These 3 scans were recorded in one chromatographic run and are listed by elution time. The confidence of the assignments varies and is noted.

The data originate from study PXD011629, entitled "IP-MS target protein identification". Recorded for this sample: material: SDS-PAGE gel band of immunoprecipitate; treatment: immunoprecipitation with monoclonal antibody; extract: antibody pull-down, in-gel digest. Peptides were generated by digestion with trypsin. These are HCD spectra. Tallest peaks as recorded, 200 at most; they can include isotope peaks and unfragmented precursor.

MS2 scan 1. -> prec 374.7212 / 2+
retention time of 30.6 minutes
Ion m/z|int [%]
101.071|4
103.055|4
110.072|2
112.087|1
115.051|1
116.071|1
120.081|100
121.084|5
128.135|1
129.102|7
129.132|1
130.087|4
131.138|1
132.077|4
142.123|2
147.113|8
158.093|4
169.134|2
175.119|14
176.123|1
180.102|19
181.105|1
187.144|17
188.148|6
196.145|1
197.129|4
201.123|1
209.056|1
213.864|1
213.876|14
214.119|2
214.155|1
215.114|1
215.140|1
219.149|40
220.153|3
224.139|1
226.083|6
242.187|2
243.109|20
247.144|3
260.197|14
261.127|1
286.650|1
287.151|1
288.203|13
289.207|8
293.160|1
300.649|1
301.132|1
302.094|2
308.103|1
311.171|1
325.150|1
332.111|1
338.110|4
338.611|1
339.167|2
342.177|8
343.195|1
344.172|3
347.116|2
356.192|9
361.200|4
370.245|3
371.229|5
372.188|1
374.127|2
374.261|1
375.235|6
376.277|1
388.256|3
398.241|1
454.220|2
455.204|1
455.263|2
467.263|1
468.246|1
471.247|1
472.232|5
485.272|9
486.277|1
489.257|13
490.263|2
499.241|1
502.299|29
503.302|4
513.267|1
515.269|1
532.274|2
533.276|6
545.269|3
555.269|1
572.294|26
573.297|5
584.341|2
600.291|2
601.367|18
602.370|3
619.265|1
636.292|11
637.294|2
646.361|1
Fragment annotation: nothing assigned
Plausible peptides: unknown
Precursor neutral mass: 747.428 Da

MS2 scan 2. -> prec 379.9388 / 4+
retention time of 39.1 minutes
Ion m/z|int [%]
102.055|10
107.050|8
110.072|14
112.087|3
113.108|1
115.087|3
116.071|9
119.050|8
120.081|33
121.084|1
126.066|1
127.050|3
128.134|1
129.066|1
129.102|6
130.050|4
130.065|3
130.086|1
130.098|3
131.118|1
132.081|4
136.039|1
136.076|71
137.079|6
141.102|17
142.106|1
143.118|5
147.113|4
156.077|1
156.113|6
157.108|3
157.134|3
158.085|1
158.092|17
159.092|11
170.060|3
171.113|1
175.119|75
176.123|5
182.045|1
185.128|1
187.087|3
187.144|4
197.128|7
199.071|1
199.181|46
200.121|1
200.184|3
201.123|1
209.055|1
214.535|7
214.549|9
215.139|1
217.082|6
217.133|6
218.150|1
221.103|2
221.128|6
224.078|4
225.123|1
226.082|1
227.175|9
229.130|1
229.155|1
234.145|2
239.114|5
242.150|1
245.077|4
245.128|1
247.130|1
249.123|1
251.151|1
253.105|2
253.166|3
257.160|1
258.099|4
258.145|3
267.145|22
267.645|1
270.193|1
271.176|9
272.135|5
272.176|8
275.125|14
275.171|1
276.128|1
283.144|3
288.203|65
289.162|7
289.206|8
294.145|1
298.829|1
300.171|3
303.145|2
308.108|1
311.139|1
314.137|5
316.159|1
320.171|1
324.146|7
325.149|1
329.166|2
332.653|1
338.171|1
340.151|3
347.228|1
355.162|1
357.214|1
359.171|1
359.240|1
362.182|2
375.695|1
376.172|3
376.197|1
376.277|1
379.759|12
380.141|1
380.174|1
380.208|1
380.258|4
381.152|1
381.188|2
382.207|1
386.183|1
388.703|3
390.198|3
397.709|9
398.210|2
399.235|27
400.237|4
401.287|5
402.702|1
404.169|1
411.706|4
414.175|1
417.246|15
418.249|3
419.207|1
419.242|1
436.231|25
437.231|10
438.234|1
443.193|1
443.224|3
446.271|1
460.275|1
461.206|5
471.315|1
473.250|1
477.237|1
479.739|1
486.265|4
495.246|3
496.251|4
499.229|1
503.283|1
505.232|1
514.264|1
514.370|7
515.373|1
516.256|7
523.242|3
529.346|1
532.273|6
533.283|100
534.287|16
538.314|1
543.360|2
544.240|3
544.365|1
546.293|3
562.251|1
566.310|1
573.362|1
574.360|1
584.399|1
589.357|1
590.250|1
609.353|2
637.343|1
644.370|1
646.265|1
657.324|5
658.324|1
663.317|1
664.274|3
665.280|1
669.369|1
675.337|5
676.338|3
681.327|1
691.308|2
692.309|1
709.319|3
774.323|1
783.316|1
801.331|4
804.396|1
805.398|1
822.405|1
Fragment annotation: nothing assigned
Plausible peptides: no confident match
Precursor neutral mass: 1515.726 Da

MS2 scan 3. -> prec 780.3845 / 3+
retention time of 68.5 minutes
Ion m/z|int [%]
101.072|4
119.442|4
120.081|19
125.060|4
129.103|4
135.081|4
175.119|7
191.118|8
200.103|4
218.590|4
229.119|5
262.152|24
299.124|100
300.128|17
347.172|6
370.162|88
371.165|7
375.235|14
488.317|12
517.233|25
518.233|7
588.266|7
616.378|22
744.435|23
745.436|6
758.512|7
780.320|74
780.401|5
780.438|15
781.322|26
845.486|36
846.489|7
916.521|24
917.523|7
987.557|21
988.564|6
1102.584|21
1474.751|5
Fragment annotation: nothing assigned
Plausible peptides: unidentified
Precursor neutral mass: 2338.132 Da